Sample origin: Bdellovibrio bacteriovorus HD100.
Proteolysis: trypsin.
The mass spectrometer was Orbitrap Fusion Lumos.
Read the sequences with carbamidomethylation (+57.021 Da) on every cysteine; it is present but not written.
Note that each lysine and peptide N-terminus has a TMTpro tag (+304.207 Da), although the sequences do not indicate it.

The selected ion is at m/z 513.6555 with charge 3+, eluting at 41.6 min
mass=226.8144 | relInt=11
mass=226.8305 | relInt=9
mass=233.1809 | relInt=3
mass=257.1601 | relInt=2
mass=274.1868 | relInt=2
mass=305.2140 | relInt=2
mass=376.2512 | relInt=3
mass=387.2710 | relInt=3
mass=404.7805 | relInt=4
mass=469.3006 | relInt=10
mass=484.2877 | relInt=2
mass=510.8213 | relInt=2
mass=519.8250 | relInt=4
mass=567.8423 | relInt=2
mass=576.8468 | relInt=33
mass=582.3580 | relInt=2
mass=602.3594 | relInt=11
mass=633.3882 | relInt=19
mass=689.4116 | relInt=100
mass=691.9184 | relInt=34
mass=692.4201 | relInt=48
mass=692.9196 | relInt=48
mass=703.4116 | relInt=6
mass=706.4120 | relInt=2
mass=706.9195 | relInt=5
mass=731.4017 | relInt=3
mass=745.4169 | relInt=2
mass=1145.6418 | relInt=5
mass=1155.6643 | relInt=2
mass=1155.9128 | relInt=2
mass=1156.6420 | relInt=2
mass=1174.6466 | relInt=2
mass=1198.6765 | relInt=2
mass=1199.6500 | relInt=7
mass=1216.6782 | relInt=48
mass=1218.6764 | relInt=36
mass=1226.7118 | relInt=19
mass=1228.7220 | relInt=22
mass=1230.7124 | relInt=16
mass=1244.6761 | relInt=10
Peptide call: AKETNLVR
Chance of being right: 99%
Runners-up: none
Modified residues: only the fixed ones
Precursor mass error: +0.6 ppm
Explained intensity: 19%
Bonds covered: 6 of 7
Species: Bdellovibrio bacteriovorus
Stretches of unproven order: V7-R8
Peak labels: 257.1601 -> y2-NH3, 274.1868 -> y2, 305.2140 -> cleaved tag, 376.2512 -> b1, 387.2710 -> y3, 404.7805 -> b2++, 469.3006 -> b3++, 484.2877 -> y4-NH3, 510.8213 -> b4-H2O++, 519.8250 -> b4++, 567.8423 -> b5-H2O++, 576.8468 -> b5++, 582.3580 -> y7++, 602.3594 -> y5, 633.3882 -> b6++, 731.4017 -> y6